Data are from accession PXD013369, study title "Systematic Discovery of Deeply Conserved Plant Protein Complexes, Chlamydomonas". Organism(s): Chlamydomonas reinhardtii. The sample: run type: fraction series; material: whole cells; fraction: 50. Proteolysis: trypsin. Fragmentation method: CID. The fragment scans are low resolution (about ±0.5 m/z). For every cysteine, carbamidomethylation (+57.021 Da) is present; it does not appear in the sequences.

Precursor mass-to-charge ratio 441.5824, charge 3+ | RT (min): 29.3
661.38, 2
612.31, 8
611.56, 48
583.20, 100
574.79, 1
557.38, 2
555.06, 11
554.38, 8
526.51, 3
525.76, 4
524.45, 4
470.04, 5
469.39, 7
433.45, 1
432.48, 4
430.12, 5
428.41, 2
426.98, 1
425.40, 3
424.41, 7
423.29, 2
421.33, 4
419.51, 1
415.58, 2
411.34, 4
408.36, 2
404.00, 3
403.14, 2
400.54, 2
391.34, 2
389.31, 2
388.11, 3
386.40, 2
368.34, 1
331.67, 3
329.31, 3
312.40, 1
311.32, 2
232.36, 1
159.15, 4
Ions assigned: 411.34: y3, 524.45: y4, 388.11: y6++, 469.39: y7++, 554.38: y9++, 583.20: y10++, 611.56: y11++, 159.15: b2, 386.40: b5
Possible sequences:
1. TGGGLYLHLVHR [confident, 99%]
Modifications: none
Molecular formula: C60H95N19O15
Bond coverage: 7 of 11
Protein match: Ubiquitin carboxyl-terminal hydrolase (CHLRE_02g080350v5, A0A2K3E0J5)
Organism: Chlamydomonas reinhardtii
Observed mass: 1321.725 Da